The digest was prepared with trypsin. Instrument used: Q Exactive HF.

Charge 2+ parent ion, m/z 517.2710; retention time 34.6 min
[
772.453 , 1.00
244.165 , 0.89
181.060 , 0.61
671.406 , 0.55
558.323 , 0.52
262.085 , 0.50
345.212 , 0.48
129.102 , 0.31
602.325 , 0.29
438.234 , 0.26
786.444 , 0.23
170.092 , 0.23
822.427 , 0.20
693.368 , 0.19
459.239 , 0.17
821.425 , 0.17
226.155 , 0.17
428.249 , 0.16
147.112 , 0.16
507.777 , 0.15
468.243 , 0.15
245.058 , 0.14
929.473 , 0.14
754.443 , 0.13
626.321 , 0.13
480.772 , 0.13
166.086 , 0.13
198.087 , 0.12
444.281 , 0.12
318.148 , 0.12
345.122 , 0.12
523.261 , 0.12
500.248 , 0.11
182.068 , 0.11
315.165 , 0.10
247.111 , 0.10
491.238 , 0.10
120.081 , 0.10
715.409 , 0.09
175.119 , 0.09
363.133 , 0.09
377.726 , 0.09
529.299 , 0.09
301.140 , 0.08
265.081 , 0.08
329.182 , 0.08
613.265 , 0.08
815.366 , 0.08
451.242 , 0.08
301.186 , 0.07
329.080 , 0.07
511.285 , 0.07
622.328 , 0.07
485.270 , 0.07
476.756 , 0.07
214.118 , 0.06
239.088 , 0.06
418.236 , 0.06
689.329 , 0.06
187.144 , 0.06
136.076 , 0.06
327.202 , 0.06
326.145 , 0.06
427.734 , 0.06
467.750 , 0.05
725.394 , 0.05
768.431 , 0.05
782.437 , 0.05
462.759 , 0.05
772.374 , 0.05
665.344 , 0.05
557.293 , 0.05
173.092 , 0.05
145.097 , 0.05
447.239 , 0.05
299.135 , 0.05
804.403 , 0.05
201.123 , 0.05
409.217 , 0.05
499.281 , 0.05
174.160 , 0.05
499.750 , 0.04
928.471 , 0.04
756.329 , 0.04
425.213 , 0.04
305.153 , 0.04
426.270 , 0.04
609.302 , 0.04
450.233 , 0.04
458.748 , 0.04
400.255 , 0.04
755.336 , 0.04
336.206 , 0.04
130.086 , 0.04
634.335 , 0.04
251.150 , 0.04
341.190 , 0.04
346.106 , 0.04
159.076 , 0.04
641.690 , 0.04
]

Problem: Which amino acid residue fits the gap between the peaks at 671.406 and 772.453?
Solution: The gap is 101.047, which matches threonine (T), residue mass 101.048.

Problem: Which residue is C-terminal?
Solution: Lysine (K).

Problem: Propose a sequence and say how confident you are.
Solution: NM[Oxidation]TINVTPK
Certainty: 0.99

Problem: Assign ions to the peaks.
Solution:
147.112: y_1
244.165: y_2
345.212: y_3
444.281: y_4
558.323: y_5
671.406: y_6
336.206: y_6(2+)
772.453: y_7
262.085: b_2
363.133: b_3
689.329: b_6
129.102: y_1-18
130.086: y_1-17
226.155: y_2-18
327.202: y_3-18
426.270: y_4-18
754.443: y_7-18
377.726: y_7-18(2+)
451.242: y_8-18(2+)
198.087: b_2-64
245.058: b_2-17
299.135: b_3-64
345.122: b_3-18
346.106: b_3-17
485.270: precursor-64(2+)
201.123: VT internal
214.118: NV internal
315.165: NVT internal
329.182: TIN internal
428.249: TINV internal
Likely also present: TAKPNNVQAVNFSR (3+, m/z 515.94): b_2 173.092, y_1 175.119, b_3 301.186, y_3 409.217, y_4 523.261, y_5 622.328, b_6 626.321, y_6 693.368, b_7 725.394, y_7 821.425